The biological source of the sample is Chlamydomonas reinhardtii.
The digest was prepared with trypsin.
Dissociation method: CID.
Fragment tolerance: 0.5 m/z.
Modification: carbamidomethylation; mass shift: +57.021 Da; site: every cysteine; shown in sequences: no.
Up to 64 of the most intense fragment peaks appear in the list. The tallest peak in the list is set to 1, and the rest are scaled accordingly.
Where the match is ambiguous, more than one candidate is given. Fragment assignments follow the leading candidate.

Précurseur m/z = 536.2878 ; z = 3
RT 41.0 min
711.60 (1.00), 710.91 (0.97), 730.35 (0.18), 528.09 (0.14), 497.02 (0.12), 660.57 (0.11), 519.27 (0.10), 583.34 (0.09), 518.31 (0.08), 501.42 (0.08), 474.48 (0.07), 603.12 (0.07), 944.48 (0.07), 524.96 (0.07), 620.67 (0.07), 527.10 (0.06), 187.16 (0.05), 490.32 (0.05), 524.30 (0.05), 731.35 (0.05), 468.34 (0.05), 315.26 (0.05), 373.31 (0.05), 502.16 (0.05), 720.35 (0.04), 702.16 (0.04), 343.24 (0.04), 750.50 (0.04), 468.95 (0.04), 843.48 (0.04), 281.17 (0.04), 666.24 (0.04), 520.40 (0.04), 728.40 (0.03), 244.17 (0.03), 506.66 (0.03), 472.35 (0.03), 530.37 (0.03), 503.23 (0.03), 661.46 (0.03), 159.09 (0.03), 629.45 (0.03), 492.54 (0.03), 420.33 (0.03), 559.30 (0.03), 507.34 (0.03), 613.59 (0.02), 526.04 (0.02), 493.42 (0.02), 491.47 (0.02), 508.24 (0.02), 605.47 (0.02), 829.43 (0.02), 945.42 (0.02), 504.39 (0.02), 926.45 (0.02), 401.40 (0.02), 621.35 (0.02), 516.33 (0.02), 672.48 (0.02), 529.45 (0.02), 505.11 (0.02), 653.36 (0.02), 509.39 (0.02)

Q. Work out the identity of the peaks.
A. a2 (159.09); b2 (187.16); y3-H2O (343.24); b5 (490.32); b5 isotope (491.47); y9++ (559.30); y11++ (660.57); y12++ (710.91)

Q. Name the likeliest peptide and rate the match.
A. SVTDSDRIQLMTLK (high)

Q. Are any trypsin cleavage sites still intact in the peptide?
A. After R7; 1 in total.

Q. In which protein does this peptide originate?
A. Uncharacterized protein (CHLRE_10g450450v5, A0A2K3DB52), residues 455 to 468.

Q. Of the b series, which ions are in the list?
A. b2 and b5.

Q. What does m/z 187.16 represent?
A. m/z 187.16 is assigned as b2, that is, the first 2 residues (SV), charge 1+.